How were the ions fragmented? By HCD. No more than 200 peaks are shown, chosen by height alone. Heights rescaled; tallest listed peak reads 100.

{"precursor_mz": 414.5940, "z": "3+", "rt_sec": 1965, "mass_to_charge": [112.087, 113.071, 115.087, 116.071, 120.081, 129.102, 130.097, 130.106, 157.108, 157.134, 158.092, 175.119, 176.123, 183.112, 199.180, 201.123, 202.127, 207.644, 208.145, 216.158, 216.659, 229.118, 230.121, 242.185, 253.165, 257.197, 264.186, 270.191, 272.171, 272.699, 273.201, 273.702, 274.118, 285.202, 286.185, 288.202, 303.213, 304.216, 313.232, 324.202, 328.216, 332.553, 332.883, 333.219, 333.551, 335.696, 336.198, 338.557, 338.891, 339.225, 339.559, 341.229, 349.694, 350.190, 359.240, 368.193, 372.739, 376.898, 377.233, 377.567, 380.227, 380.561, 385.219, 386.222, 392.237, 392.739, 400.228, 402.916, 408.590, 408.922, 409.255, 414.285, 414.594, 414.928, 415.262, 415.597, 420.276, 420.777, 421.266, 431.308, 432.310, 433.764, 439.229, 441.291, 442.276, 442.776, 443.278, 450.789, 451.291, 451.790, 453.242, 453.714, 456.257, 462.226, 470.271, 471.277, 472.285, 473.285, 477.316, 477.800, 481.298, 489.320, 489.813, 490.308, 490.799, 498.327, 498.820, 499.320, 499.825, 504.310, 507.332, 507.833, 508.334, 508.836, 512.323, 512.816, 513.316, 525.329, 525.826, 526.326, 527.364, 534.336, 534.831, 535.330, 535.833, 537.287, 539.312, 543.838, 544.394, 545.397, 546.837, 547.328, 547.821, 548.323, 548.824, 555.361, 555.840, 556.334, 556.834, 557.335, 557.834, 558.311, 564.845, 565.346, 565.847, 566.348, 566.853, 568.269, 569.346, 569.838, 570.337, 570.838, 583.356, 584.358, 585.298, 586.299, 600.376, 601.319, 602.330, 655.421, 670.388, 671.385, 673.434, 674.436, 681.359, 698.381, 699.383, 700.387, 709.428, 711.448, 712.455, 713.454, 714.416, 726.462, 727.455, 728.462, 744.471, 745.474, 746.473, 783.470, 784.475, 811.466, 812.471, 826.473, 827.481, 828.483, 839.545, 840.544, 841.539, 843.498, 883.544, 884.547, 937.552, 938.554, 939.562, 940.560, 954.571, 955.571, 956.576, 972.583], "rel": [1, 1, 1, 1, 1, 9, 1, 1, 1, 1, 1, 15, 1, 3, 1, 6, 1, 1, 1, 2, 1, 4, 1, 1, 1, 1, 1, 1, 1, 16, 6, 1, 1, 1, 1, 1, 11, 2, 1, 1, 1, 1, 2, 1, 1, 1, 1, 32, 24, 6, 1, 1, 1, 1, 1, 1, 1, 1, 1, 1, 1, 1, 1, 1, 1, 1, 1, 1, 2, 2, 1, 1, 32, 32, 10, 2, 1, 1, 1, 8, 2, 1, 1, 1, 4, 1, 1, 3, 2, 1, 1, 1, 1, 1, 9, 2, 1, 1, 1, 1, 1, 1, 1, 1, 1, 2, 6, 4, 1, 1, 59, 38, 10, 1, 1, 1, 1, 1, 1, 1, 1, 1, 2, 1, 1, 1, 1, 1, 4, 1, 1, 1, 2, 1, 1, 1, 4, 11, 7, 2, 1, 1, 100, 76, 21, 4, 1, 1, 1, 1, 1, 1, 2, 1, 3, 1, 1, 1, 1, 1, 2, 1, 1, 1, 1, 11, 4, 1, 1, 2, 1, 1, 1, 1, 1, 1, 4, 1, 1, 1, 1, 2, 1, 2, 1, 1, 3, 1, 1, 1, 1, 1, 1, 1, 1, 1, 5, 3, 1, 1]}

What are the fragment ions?
175.119  y1 +R
303.213  y2 +K
431.308  y3 +K
216.158  y3^2+
544.394  y4 +L
272.699  y4^2+
673.434  y5 +E
744.471  y6 +A
372.739  y6^2+
450.789  y7^2+ +R
507.332  y8^2+ +L
338.557  y8^3+
564.845  y9^2+ +D
376.898  y9^3+
229.118  b2 +ID
698.381  b6
349.694  b6^2+
811.466  b7 +L
939.562  b8 +K
534.336  b9^2+ +K
157.108  y1-H2O
158.092  y1-NH3
285.202  y2-H2O
286.185  y2-NH3
207.644  y3-NH3^2+
527.364  y4-NH3
264.186  y4-NH3^2+
655.421  y5-H2O
328.216  y5-H2O^2+
726.462  y6-H2O
883.544  y7-NH3
442.276  y7-NH3^2+
498.327  y8-H2O^2+
498.820  y8-NH3^2+
555.840  y9-H2O^2+
556.334  y9-NH3^2+
681.359  b6-NH3
525.329  b9-H2O^2+
201.123  a2
670.388  a6
783.470  a7
408.590  precursor-H2O^3+
408.922  precursor-NH3^3+
414.594  precursor^3+
242.185  internal-LK
257.197  internal-KK
270.191  internal-LR
341.229  internal-LRA
385.219  internal-DLR
456.257  internal-DLRA
470.271  internal-LRAE
499.320  internal-ELKK
112.087  imm. R-NH3
176.123  y1 isotope
202.127  a2 isotope
208.145  y3-NH3^2+ isotope
216.659  y3^2+ isotope
230.121  b2 isotope
273.201  y4^2+ isotope
273.702  y4^2+ 2nd isotope
304.216  y2 isotope
338.891  y8^3+ isotope
339.225  y8^3+ 2nd isotope
339.559  y8^3+ 3rd isotope
377.233  y9^3+ isotope
377.567  y9^3+ 2nd isotope
386.222  internal-DLR isotope
409.255  precursor-NH3^3+ isotope
414.928  precursor^3+ isotope
415.262  precursor^3+ 2nd isotope
415.597  precursor^3+ 3rd isotope
432.310  y3 isotope
442.776  y7-NH3^2+ isotope
451.291  y7^2+ isotope
451.790  y7^2+ 2nd isotope
471.277  internal-LRAE isotope
472.285  internal-LRAE 2nd isotope
473.285  internal-LRAE 3rd isotope
507.833  y8^2+ isotope
508.334  y8^2+ 2nd isotope
508.836  y8^2+ 3rd isotope
525.826  b9-H2O^2+ isotope
526.326  b9-H2O^2+ 2nd isotope
545.397  y4 isotope
556.834  y9-NH3^2+ isotope
557.335  y9-NH3^2+ 2nd isotope
557.834  y9-NH3^2+ 3rd isotope
565.346  y9^2+ isotope
565.847  y9^2+ 2nd isotope
566.348  y9^2+ 3rd isotope
674.436  y5 isotope
699.383  b6 isotope
700.387  b6 2nd isotope
745.474  y6 isotope
746.473  y6 2nd isotope
784.475  a7 isotope
812.471  b7 isotope
884.547  y7-NH3 isotope
940.560  b8 isotope

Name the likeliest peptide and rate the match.
IDLRAELKKR
Chance of being right: 0.99
Alternatives: -